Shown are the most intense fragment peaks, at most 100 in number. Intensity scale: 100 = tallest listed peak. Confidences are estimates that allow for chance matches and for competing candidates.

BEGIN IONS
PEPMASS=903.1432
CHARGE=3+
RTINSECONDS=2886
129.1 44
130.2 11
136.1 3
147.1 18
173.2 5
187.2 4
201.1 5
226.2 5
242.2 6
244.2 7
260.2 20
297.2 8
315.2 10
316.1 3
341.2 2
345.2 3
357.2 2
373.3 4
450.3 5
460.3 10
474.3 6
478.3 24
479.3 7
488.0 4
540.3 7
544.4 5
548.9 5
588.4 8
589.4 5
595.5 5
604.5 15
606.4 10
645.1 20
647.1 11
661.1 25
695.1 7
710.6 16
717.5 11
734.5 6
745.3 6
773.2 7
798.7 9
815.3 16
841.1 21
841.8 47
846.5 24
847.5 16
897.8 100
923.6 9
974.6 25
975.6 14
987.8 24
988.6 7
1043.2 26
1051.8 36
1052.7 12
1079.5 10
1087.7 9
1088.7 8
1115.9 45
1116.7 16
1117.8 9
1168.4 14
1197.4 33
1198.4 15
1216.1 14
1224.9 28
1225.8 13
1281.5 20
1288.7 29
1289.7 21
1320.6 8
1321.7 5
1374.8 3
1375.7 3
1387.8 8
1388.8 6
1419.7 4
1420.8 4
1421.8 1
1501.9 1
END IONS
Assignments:
m/z 129.1: y1-H2O+
m/z 136.1: imm. Y
m/z 147.1: y1+
m/z 187.2: b2+
m/z 242.2: y2-H2O+
m/z 260.2: y2+
m/z 297.2: b3-H2O+
m/z 315.2: b3+
m/z 373.3: y3+
m/z 450.3: a4+
m/z 460.3: b4-H2O+
m/z 474.3: y4+
m/z 478.3: b4+
m/z 479.3: b4+ iso1
m/z 488.0: y8++
m/z 540.3: b9++
m/z 544.4: y9++
m/z 588.4: y5+
m/z 604.5: b10++
m/z 606.4: b5+
m/z 645.1: y11++
m/z 661.1: b11++
m/z 710.6: b12++
m/z 717.5: y6+
m/z 734.5: b6+
m/z 798.7: y20+++
m/z 815.3: y14++
m/z 841.1: y21+++
m/z 846.5: y7+
m/z 847.5: y7+ iso1
m/z 974.6: y8+
m/z 975.6: y8+ iso1
m/z 987.8: y17++
m/z 1051.8: y18++
m/z 1079.5: b9+
m/z 1087.7: y9+
m/z 1088.7: y9+ iso1
m/z 1115.9: y19++
m/z 1168.4: b20++
m/z 1197.4: y20++
m/z 1216.1: b21-NH3++ or b21-H2O++
m/z 1224.9: b21++
m/z 1281.5: b22++
m/z 1288.7: y11+
m/z 1289.7: y11+ iso1
m/z 1320.6: b11+
m/z 1321.7: b11+ iso1
m/z 1387.8: y12+
m/z 1388.8: y12+ iso1
m/z 1419.7: b12+
m/z 1420.8: b12+ iso1
Likeliest peptide: ADKYKQETDQLVSNLKEENTLLK
Certainty: 0.99
Chemical formula: C117H195N31O42
Error: +0.1 ppm
Bond coverage: 18 of 22
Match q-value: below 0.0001
Protein's organism: Mus musculus

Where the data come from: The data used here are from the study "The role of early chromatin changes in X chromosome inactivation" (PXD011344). The sample analysed here came from Mus musculus. Recorded for this sample: strain: TX1072 female embryonic stem cell line or derived clone; material: embryonic stem cell nuclear extract; extract: anti-FLAG immunoprecipitation, on-bead digest. The protease here was trypsin. Tandem mass spectra were obtained on Orbitrap Fusion by means of HCD fragmentation. MS2 resolution: low (0.5 m/z tolerance).